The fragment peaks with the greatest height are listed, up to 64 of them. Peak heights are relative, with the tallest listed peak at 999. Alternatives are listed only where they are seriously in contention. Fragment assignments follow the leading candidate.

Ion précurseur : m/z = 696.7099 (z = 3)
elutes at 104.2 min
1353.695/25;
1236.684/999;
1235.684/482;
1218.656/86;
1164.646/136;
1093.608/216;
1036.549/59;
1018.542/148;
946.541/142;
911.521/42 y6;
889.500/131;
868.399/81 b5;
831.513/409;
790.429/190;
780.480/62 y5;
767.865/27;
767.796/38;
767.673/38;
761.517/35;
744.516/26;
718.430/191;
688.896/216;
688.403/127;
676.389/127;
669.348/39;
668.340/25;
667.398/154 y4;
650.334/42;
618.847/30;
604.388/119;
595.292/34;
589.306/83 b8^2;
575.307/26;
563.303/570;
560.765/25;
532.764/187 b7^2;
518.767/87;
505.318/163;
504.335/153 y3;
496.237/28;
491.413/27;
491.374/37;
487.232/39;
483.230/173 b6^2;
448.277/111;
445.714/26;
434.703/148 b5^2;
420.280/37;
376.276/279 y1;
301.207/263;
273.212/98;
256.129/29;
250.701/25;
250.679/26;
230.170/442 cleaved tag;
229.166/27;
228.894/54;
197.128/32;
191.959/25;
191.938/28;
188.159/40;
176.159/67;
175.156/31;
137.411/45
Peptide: (tmt)-EHEQDPVIMLYGAK(tmt)
Confidence in the match: almost certain, 99%
PTMs: a TMT 6/10/11-plex tag on the N-terminus and a TMT 6/10/11-plex tag on K14; Calculated mass: 2087.1127 Da; Share of listed intensity explained: 23%; Bonds covered: 8 of 13; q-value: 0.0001; Neutral mass: 2087.108 Da; Stretches of unproven order: E1-D5, G12-A13
Probably mixed in: (tmt)-AFDLNVEK(tmt) (2+), giving b2 448.28, y2 505.32, b3 563.30, y3 604.39, b4 676.39, y4 718.43, b5 790.43, y5 831.51, b6 889.50, y6 946.54, b7 1018.54, y7 1093.61

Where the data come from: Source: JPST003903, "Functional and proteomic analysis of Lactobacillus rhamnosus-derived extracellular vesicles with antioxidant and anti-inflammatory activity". Sample: Lacticaseibacillus rhamnosus. The sample: strain: BS-Pro-8 (KCTC 15876BP); material: bacterial vesicles (extracellular vesicles and cell-derived vesicles, pooled); method: TMT 6-plex, nano-LC C18, Orbitrap Exploris 480; tmt channels: extracellular vesicles and cell-derived vesicles. enzyme=trypsin. Fragmentation was done with HCD.